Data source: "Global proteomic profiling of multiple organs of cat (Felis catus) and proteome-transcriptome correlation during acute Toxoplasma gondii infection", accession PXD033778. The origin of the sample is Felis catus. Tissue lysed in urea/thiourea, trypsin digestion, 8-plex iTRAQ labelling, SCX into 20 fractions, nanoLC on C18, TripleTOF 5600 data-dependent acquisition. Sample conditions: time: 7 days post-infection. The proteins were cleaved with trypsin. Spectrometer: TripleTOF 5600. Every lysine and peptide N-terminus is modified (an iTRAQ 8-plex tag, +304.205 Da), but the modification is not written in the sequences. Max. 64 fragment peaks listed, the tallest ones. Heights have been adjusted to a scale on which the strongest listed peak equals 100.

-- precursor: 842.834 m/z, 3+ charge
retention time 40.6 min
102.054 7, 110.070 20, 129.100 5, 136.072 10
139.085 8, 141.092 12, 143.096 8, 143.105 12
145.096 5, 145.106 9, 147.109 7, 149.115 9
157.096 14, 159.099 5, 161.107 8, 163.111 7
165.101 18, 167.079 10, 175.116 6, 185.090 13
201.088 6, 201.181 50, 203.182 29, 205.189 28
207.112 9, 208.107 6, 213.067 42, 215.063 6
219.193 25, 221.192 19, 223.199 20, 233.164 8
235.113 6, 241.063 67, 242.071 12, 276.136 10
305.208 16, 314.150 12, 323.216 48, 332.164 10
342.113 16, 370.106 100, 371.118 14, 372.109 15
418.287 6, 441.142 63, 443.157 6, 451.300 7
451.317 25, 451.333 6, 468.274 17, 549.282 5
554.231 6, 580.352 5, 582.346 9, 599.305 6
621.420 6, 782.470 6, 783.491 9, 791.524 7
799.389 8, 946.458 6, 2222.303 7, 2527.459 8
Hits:
* YMEAFKPFLGIGLK, 90%
Modified residues: only the fixed ones; Chemical formula: C100[13C]21H192N25[15N]3O27S; Calculated mass: 2525.4848 Da; Bond coverage: 7 of 13; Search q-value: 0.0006; Protein: Importin N-terminal domain-containing protein (KPNB1, A0ABI7XTL7); Species: Felis catus
Ions assigned:
102.054 7 = imm(E), 110.070 20 = none, 129.100 5 = none, 136.072 10 = imm(Y)
139.085 8 = none, 141.092 12 = none, 143.096 8 = none, 143.105 12 = none
145.096 5 = none, 145.106 9 = none, 147.109 7 = none, 149.115 9 = none
157.096 14 = none, 159.099 5 = none, 161.107 8 = none, 163.111 7 = none
165.101 18 = none, 167.079 10 = none, 175.116 6 = none, 185.090 13 = none
201.088 6 = none, 201.181 50 = none, 203.182 29 = none, 205.189 28 = none
207.112 9 = none, 208.107 6 = none, 213.067 42 = none, 215.063 6 = none
219.193 25 = none, 221.192 19 = none, 223.199 20 = none, 233.164 8 = none
235.113 6 = none, 241.063 67 = none, 242.071 12 = none, 276.136 10 = none
305.208 16 = whole tag, 314.150 12 = none, 323.216 48 = none, 332.164 10 = none
342.113 16 = none, 370.106 100 = none, 371.118 14 = none, 372.109 15 = none
418.287 6 = none, 441.142 63 = none, 443.157 6 = none, 451.300 7 = none
451.317 25 = y1, 451.333 6 = none, 468.274 17 = b1, 549.282 5 = none
554.231 6 = none, 580.352 5 = none, 582.346 9 = none, 599.305 6 = b2
621.420 6 = y3, 782.470 6 = none, 783.491 9 = none, 791.524 7 = y5
799.389 8 = b4, 946.458 6 = b5, 2222.303 7 = none, 2527.459 8 = none